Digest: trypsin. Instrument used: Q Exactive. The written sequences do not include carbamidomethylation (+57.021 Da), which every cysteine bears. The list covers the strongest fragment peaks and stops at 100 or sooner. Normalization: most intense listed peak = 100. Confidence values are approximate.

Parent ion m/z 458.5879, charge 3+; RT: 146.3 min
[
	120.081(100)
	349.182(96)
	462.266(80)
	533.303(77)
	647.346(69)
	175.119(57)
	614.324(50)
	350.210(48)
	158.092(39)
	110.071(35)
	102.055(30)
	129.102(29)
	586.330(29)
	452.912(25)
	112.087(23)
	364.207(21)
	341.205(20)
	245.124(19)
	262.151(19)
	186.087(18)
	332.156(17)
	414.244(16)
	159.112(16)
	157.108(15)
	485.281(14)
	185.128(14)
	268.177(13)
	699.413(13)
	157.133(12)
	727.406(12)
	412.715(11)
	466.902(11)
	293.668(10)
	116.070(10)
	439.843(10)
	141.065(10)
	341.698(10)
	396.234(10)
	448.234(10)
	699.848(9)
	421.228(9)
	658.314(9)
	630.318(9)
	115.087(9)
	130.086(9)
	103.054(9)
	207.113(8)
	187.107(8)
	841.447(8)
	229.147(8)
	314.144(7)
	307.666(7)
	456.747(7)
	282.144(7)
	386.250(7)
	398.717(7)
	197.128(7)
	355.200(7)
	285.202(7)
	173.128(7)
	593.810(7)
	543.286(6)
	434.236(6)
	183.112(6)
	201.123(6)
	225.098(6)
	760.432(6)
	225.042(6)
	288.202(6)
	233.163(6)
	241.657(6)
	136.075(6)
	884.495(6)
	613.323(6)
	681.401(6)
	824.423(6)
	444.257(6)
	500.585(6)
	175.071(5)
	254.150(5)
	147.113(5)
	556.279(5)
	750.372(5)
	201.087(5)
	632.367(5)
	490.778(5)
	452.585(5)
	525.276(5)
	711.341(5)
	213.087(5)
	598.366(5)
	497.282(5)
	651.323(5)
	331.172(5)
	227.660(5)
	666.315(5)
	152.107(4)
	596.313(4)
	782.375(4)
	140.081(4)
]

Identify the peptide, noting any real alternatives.
RKEAELNALSSR, 99%

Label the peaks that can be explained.
175.119  y1
262.151  y2
349.182  y3
462.266  y4
533.303  y5
647.346  y6
760.432  y7
285.202  b2
414.244  b3
485.281  b4
614.324  b5
307.666  b5++
727.406  b6
364.207  b6++
841.447  b7
421.228  b7++
456.747  b8++
157.108  y1-H2O
158.092  y1-NH3
245.124  y2-NH3
331.172  y3-H2O
332.156  y3-NH3
444.257  y4-H2O
630.318  y6-NH3
268.177  b2-NH3
396.234  b3-H2O
596.313  b5-H2O
355.200  b6-H2O++
824.423  b7-NH3
412.715  b7-NH3++
448.234  b8-NH3++
386.250  a3
586.330  a5
699.413  a6
452.585  precursor-H2O+++
452.912  precursor-NH3+++
157.133  int. AL-CO
173.128  int. LS-CO
175.071  int. SS
183.112  int. LS-H2O
185.128  int. AL
186.087  int. NA
201.087  int. EA
201.123  int. LS
102.055  Imm-E
112.087  Imm-R-NH3